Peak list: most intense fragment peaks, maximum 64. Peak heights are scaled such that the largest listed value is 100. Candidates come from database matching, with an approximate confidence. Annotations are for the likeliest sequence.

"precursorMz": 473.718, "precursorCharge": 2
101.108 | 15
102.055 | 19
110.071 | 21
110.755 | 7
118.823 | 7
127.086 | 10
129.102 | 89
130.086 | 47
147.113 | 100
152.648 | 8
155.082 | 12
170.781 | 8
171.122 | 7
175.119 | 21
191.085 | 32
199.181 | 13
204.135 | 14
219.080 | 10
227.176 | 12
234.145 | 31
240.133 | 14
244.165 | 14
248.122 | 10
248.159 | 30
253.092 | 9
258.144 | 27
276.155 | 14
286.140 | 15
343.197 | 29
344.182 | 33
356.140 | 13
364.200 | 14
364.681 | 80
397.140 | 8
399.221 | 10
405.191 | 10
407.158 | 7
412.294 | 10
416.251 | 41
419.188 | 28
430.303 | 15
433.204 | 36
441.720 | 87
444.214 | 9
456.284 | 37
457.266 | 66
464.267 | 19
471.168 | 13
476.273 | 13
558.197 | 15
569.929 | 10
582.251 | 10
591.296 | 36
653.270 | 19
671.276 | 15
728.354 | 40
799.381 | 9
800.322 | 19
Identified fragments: y1 = 147.113 | y2 = 276.155 | y4 = 476.273 | y5 = 591.296 | y6 = 728.354 | y6(2+) = 364.681 | y7 = 799.381 | b2 = 219.080 | b3 = 356.140 | b4 = 471.168 | b5 = 558.197 | b6 = 671.276 | b7 = 800.322 | y1-H2O = 129.102 | y1-NH3 = 130.086 | y2-H2O = 258.144 | b2-CH4SO = 155.082 | b6-H2O = 653.270 | a2 = 191.085 | precursor-CH4SO(2+) = 441.720 | imm(K) = 101.108 | imm(E) = 102.055 | imm(H) = 110.071
Match: M[Oxidation]AHDSIEK
Probability correct: 99%
Mods: oxidation on M1; Elemental formula: C38H63N11O15S; Share of listed intensity explained: 54%; Cleavages seen: 7 of 7; Protein: Fatty acid desaturase domain-containing protein (AXG93_2278s1000, A0A176WI48); Taxon: Marchantia polymorpha; Measured neutral mass: 945.421 Da; Residues whose order the peaks leave open: none

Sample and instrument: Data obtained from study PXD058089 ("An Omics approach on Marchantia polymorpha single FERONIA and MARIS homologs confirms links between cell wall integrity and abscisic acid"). The biological source of the sample is Marchantia polymorpha. The sample: run type: fraction series; material: thallus with rhizoids; pooled conditions: Tak-1, Tak-2, Mpfer-1, Mpmri-1; extract: strong cation exchange fractionation; fraction: SCX fraction 7. Digestion protease: trypsin. How were the spectra acquired? On Q Exactive Plus, using HCD.